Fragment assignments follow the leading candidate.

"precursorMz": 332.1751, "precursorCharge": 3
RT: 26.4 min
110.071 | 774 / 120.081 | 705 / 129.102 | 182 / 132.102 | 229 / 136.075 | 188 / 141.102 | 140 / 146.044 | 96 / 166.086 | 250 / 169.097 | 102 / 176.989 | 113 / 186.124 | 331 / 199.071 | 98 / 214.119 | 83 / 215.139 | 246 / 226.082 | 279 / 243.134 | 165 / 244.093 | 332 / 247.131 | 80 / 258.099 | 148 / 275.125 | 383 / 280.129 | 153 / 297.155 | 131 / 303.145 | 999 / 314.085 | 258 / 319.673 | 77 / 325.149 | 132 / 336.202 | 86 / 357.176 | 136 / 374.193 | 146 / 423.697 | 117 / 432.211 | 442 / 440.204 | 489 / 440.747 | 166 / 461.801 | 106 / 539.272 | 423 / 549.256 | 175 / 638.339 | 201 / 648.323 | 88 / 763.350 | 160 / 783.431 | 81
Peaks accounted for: y1 = 166.086, y2 = 303.145, y3 = 440.204, y4 = 539.272, y5 = 638.339, y5^2 = 319.673, b2 = 243.134, b3 = 357.176, y7-H2O^2 = 432.211, a2 = 215.139, internal-NV-CO = 186.124, internal-NV = 214.119, internal-EN-H2O = 226.082, internal-EN = 244.093, internal-HH-CO = 247.131, internal-HH = 275.125, internal-VVH = 336.202, internal-VHH = 374.193, Imm-H = 110.071, Imm-F = 120.081
Likeliest peptide: LENVVHHF
Match confidence: 0.99
Also possible: nothing close
Modified residues: none; Calculated monoisotopic mass: 993.5032 Da; Mass error: +0.3 ppm; Backbone bonds with an ion: 6 of 7; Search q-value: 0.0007; Species: Homo sapiens; Observed mass: 993.503 Da

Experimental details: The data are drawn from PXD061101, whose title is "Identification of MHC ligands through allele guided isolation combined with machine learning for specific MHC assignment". Organism: Homo sapiens. Recorded for this sample: strain: LP-1; material: cell line MHC class I immunopeptides; extract: 50% acetonitrile C18 elution. Digestion: none; peptides measured without protease treatment. The mass spectrometer used was Q Exactive, with HCD as the fragmentation method.